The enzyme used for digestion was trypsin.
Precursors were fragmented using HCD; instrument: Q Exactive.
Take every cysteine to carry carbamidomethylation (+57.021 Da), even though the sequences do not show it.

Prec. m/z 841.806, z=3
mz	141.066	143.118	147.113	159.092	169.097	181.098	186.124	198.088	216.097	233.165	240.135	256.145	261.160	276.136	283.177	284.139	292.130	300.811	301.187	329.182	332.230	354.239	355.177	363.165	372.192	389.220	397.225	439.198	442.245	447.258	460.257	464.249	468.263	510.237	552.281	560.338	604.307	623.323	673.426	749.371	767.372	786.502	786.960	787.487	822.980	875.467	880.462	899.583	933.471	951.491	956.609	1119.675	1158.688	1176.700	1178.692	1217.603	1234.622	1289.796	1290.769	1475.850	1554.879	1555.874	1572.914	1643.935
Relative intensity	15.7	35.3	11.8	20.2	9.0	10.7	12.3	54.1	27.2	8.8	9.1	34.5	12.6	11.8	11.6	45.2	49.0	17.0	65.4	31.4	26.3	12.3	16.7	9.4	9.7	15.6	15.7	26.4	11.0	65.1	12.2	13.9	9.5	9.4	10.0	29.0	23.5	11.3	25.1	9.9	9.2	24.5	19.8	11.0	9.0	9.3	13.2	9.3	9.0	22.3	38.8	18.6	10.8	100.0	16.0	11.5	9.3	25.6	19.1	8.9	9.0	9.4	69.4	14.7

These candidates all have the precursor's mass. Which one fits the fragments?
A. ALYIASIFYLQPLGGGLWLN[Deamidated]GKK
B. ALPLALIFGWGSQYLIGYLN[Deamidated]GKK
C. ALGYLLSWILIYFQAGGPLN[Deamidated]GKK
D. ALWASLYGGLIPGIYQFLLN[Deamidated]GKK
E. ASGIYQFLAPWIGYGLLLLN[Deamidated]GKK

E

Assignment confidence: 99%
Matched peaks: 147.113 y_1, 332.230 y_3, 447.258 y_4, 560.338 y_5, 673.426 y_6, 786.502 y_7, 899.583 y_8, 956.609 y_9, 1119.675 y_10, 1176.700 y_11, 1289.796 y_12, 1475.850 y_13, 1572.914 y_14, 786.960 y_14^2, 1643.935 y_15, 216.097 b_3, 329.182 b_4, 767.372 b_7, 880.462 b_8, 951.491 b_9, 1234.622 b_11, 1555.874 y_14-NH3, 141.066 b_2-H2O, 198.088 b_3-H2O, 749.371 b_7-H2O, 933.471 b_9-H2O, 1217.603 b_11-NH3, 301.187 a_4, 169.097 internal AP, 186.124 internal GK, 233.165 internal FL-CO, 256.145 internal PW-CO, 261.160 internal FL, 276.136 internal QF, 284.139 internal PW, 292.130 internal YQ, 355.177 internal APW, 389.220 internal QFL, 397.225 internal PWI, 439.198 internal YQF, 460.257 internal QFLA, 468.263 internal LAPW, 552.281 internal IYQF, 159.092 immonium W